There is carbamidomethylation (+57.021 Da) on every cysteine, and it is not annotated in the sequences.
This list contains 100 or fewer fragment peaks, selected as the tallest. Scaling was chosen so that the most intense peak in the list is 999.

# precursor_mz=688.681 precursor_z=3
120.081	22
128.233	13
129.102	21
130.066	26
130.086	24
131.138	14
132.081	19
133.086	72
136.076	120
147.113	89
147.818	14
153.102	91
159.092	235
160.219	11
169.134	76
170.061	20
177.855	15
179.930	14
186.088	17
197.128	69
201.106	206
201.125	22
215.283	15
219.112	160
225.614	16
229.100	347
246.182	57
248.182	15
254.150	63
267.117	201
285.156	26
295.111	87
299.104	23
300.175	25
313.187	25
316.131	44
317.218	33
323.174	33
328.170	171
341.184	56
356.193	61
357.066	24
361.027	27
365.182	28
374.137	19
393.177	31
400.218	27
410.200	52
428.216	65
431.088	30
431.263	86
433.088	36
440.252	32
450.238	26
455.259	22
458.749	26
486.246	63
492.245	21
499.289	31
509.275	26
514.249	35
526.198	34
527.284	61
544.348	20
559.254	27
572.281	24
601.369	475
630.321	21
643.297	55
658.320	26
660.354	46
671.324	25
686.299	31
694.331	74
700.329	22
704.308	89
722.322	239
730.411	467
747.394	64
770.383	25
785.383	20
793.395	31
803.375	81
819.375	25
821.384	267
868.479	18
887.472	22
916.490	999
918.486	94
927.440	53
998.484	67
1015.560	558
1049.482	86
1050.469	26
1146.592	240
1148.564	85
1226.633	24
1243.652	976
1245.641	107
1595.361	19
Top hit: YMSSGPVVPMVWEGLNAVK
Est. probability: 99%
PTMs: none | Backbone bonds with an ion: 14 of 18 | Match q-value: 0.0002 | Observed mass: 2063.021 Da | Residues the ladder does not order: Y1-M2, S3-G5, P6-V7
Fragment matches: y8 916.490 | y11 1243.652 | y9 1015.560 | y6 601.369 | y7 730.411 | internal PM 229.100 | b8 821.384 | y10 1146.592 | b7 722.322 | W immonium 159.092 | internal PM-CO 201.106 | a2 267.117 | internal VPM 328.170 | Y immonium 136.076 | y1 147.113 | b7-H2O 704.308 | b2 295.111 | b10 1049.482 | y4 431.263 | b8-H2O 803.375 | internal PV-CO 169.134 | internal PV 197.128 | internal GPV 254.150 | internal GLNA 356.193 | y2 246.182 | internal SGPV 341.184 | internal PMVWE 643.297 | internal WE 316.131 | internal PMVW 514.249 | b5 526.198 | y3 317.218 | a8 793.395 | y8++ 458.749 | internal GLN 285.156 | y8-NH3++ 450.238 | y1-NH3 130.086 | y11-NH3 1226.633 | y1-H2O 129.102 | y5 544.348 | internal NA 186.088

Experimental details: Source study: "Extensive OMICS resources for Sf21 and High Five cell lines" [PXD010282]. Species listed for the study: Spodoptera frugiperda and Trichoplusia ni. Recorded for this sample: strain: High Five; material: cells; extract: tryptic peptides, high pH reversed-phase prefractionated; method: MaxQuant Andromeda peak list, HCD FTMS. Enzymatic digestion was performed using trypsin. Fragments with a clear isotope pattern were recalculated as singly charged ions.